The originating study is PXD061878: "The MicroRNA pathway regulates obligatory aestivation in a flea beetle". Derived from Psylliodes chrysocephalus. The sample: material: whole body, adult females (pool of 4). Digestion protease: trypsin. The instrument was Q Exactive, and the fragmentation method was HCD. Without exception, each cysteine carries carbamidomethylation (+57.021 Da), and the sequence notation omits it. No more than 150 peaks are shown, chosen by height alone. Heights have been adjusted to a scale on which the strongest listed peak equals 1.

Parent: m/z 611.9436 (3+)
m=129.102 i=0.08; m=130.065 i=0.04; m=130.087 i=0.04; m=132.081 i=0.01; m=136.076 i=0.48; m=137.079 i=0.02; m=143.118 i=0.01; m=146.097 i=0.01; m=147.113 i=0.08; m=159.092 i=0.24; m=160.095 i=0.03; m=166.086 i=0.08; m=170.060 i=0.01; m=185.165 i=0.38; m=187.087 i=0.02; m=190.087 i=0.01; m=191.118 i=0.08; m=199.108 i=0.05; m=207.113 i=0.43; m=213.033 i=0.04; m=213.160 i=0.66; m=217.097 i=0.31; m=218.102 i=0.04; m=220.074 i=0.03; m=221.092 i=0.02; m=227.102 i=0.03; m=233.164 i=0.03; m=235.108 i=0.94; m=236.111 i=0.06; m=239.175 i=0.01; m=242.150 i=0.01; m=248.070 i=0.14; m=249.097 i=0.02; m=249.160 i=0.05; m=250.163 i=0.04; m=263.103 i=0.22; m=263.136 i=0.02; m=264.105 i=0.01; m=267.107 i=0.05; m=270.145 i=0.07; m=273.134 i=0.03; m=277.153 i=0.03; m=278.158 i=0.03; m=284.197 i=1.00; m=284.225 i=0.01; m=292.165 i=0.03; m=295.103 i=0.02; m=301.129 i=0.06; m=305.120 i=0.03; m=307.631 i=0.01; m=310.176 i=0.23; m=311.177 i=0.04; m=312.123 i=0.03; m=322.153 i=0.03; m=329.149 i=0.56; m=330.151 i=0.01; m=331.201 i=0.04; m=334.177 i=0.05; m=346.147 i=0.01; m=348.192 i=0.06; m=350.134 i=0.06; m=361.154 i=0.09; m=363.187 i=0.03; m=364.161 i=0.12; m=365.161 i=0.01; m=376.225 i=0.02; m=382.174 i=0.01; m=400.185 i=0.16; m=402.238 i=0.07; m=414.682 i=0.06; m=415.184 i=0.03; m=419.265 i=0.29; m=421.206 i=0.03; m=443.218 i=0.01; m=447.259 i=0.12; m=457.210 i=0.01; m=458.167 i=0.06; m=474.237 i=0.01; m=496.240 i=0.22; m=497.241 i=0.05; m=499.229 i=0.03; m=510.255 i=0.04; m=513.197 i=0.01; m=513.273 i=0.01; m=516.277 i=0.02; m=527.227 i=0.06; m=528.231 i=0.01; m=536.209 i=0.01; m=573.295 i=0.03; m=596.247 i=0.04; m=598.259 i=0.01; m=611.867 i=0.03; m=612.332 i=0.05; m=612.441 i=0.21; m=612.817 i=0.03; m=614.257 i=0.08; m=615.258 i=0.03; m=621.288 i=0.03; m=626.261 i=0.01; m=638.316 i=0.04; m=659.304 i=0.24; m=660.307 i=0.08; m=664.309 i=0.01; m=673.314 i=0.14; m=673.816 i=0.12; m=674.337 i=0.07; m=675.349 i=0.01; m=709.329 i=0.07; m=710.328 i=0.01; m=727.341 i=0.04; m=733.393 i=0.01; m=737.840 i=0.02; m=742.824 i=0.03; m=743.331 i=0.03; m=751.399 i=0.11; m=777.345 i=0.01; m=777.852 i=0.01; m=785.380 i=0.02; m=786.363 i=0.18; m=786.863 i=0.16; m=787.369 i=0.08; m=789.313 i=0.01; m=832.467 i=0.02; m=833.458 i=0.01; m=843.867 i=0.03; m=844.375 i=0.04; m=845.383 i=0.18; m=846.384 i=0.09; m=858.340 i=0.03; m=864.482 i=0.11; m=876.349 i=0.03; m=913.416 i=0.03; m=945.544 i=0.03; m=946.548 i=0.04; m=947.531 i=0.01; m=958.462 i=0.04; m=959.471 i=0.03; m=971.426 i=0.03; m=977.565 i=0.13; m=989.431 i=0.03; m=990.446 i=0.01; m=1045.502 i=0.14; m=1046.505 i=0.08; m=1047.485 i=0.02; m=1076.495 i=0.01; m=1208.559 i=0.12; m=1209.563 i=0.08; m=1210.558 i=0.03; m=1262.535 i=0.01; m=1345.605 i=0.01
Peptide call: FDPEHYSIWYGEYK
Estimated confidence: 99%
PTMs: none | Calculated mass: 1832.8046 Da | Share of listed intensity explained: 43% | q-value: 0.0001 | Measured neutral mass: 1832.809 Da
Identified fragments: y1-H2O at 129.102; y1-NH3 at 130.087; imm. Y at 136.076; imm. Y M+1 at 137.079; y1 at 147.113; imm. W at 159.092; imm. W M+1 at 160.095; a2 at 235.108; a2 M+1 at 236.111; b2 at 263.103; b2 M+1 at 264.105; y2-H2O at 292.165; y2 at 310.176; y2 M+1 at 311.177; YGE internal at 350.134; PEH internal at 364.161; PEH internal M+1 at 365.161; y6-NH3 2+ at 414.682; y6-NH3 2+ M+1 at 415.184; y3-H2O at 421.206; y4 at 496.240; y4 M+1 at 497.241; YGEY internal at 513.197; PEHY internal at 527.227; PEHY internal M+1 at 528.231; a5 at 598.259; PEHYS internal at 614.257; PEHYS internal M+1 at 615.258; b5 at 626.261; y5 at 659.304; y5 M+1 at 660.307; y10-H2O 2+ at 664.309; y10 2+ at 673.314; y10 2+ M+1 at 673.816; PEHYSI internal at 727.341; y11 2+ at 737.840; y12-H2O 2+ at 777.345; y12-H2O 2+ M+1 at 777.852; y12 2+ at 786.363; y12 2+ M+1 at 786.863; y12 2+ M+2 at 787.369; b6 at 789.313; y13 2+ at 843.867; y13 2+ M+1 at 844.375; y6 at 845.383; y6 M+1 at 846.384; b7-H2O at 858.340; b7 at 876.349; y7 at 958.462; y7 M+1 at 959.471; b8-H2O at 971.426; b8 at 989.431; y8 at 1045.502; y8 M+1 at 1046.505; y9 at 1208.559; y9 M+1 at 1209.563; y9 M+2 at 1210.558; y10 at 1345.605